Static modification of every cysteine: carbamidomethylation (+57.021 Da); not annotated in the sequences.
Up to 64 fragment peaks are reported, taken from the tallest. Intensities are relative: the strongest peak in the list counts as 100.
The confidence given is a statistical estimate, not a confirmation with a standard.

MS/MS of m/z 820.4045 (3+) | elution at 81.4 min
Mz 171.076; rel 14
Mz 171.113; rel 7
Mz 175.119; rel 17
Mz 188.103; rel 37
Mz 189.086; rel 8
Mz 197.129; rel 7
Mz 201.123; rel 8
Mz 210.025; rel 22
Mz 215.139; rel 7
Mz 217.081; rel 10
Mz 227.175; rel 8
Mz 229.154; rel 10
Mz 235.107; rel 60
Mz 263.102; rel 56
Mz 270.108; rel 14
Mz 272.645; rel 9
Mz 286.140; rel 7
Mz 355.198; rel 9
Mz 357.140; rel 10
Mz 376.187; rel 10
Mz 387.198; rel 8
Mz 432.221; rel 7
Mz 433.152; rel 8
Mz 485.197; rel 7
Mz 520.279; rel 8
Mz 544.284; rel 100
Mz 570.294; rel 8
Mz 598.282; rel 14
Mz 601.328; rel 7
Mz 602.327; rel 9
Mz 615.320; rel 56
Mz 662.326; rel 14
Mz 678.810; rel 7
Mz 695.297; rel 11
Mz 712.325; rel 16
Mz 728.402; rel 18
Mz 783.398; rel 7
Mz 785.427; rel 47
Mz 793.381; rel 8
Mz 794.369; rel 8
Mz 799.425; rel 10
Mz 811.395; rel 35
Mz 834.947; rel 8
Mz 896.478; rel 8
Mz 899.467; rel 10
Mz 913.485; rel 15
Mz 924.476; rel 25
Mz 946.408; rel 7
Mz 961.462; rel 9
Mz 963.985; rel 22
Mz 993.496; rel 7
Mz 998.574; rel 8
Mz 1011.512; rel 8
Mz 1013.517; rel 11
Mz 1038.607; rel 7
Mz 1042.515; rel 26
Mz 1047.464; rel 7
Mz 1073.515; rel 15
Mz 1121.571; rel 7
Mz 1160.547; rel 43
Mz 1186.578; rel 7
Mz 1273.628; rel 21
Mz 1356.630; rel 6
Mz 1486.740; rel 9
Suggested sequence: DFIPGSDQLNVISCQGLAPSQGR (confidence 99%)
Modifications: only the fixed ones; Elemental formula: C104H167N31O36S; Monoisotopic mass: 2458.1911 Da; Precursor error: +0.2 ppm; Matched intensity: 56%; Bonds covered: 12 of 22; Organism: Homo sapiens
Fragment matches:
Mz 171.076; rel 14; label none
Mz 171.113; rel 7; label int(GL)
Mz 175.119; rel 17; label y1
Mz 188.103; rel 37; label none
Mz 189.086; rel 8; label none
Mz 197.129; rel 7; label none
Mz 201.123; rel 8; label int(IS)
Mz 210.025; rel 22; label none
Mz 215.139; rel 7; label none
Mz 217.081; rel 10; label none
Mz 227.175; rel 8; label none
Mz 229.154; rel 10; label none
Mz 235.107; rel 60; label a2
Mz 263.102; rel 56; label b2
Mz 270.108; rel 14; label none
Mz 272.645; rel 9; label y5(2+)
Mz 286.140; rel 7; label none
Mz 355.198; rel 9; label int(IPGS)
Mz 357.140; rel 10; label int(PGSD)
Mz 376.187; rel 10; label b3
Mz 387.198; rel 8; label none
Mz 432.221; rel 7; label none
Mz 433.152; rel 8; label int(SCQG)
Mz 485.197; rel 7; label int(PGSDQ)
Mz 520.279; rel 8; label none
Mz 544.284; rel 100; label y5
Mz 570.294; rel 8; label none
Mz 598.282; rel 14; label int(PGSDQL)
Mz 601.328; rel 7; label none
Mz 602.327; rel 9; label none
Mz 615.320; rel 56; label y6
Mz 662.326; rel 14; label none
Mz 678.810; rel 7; label none
Mz 695.297; rel 11; label none
Mz 712.325; rel 16; label none
Mz 728.402; rel 18; label y7
Mz 783.398; rel 7; label none
Mz 785.427; rel 47; label y8
Mz 793.381; rel 8; label none
Mz 794.369; rel 8; label none
Mz 799.425; rel 10; label none
Mz 811.395; rel 35; label none
Mz 834.947; rel 8; label none
Mz 896.478; rel 8; label none
Mz 899.467; rel 10; label none
Mz 913.485; rel 15; label y9
Mz 924.476; rel 25; label none
Mz 946.408; rel 7; label none
Mz 961.462; rel 9; label none
Mz 963.985; rel 22; label none
Mz 993.496; rel 7; label none
Mz 998.574; rel 8; label none
Mz 1011.512; rel 8; label none
Mz 1013.517; rel 11; label none
Mz 1038.607; rel 7; label none
Mz 1042.515; rel 26; label y20(2+)
Mz 1047.464; rel 7; label none
Mz 1073.515; rel 15; label y10
Mz 1121.571; rel 7; label none
Mz 1160.547; rel 43; label y11
Mz 1186.578; rel 7; label b11
Mz 1273.628; rel 21; label y12
Mz 1356.630; rel 6; label none
Mz 1486.740; rel 9; label y14

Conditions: Material from Homo sapiens was analysed. Experimental condition: material: lung tissue; clinical group: adjacent non-malignant lung tissue; method: nanoLC-MS/MS, Q Exactive Plus, data-dependent, label-free. Fragmentation method: HCD.